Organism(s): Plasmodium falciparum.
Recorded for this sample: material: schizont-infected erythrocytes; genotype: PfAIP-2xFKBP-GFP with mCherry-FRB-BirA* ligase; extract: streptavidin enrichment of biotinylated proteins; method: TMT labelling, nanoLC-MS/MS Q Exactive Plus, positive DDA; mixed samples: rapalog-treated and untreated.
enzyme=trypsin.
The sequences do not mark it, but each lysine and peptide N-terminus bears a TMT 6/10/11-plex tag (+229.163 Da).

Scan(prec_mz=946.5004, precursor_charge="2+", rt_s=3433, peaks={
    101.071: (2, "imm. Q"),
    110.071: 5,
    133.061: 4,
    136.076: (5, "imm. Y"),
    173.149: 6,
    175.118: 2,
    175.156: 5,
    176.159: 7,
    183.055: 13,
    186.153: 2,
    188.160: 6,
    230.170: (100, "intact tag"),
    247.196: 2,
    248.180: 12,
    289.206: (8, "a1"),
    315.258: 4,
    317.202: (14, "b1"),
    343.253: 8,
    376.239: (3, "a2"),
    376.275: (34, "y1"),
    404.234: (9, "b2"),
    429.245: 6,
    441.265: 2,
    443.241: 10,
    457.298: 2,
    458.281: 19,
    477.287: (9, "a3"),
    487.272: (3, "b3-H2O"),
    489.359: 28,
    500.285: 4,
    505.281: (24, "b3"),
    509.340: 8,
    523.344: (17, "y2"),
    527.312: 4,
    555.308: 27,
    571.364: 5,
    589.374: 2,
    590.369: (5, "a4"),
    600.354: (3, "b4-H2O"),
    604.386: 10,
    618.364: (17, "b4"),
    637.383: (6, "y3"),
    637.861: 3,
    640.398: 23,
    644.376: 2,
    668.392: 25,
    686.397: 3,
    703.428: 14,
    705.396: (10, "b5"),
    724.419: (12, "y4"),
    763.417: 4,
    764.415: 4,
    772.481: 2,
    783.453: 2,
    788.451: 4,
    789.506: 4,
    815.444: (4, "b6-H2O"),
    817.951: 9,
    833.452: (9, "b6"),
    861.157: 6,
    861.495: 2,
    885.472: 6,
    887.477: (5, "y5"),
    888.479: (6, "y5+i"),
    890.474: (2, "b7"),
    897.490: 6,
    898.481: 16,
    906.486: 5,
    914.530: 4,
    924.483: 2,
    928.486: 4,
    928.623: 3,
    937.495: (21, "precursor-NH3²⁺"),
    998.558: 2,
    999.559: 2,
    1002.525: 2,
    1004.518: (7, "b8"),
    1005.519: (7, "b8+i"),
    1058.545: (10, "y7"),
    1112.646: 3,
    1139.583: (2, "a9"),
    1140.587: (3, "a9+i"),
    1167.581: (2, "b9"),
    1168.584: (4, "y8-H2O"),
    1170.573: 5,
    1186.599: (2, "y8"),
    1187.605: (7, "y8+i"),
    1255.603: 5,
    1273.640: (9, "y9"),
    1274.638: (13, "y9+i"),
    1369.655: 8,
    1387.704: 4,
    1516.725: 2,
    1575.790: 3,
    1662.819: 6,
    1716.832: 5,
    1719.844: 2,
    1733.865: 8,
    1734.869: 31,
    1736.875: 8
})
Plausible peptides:
#1 SSTLSQGNYSNFK as its M+1 isotope: 45%
#2 SSTLSQGN(+0.98)YSNFK: 45%
Deamidation and a 13C precursor both add about 1 Da.